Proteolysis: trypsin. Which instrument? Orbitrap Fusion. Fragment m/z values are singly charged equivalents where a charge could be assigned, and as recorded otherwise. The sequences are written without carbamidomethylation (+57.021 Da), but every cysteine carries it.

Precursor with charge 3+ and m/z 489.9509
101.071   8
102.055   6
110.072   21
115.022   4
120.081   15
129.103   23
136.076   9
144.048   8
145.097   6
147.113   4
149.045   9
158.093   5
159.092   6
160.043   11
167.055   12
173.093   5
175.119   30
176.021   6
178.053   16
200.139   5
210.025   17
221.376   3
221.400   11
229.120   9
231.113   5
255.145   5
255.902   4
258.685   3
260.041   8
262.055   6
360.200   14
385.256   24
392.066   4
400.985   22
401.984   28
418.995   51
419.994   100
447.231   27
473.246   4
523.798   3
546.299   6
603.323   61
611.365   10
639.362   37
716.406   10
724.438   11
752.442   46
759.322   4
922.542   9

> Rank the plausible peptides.
NARPTVLIGVSGQR (prob. 99%)

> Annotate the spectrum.
101.071 → immonium Q
158.093 → a2
175.119 → y1
360.200 → y3
447.231 → y4
546.299 → y5
603.323 → y6
611.365 → a6
639.362 → b6
716.406 → y7
752.442 → b7
922.542 → b9

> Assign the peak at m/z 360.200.
m/z 360.200 is assigned as y3, that is, the last 3 residues (GQR), charge 1+.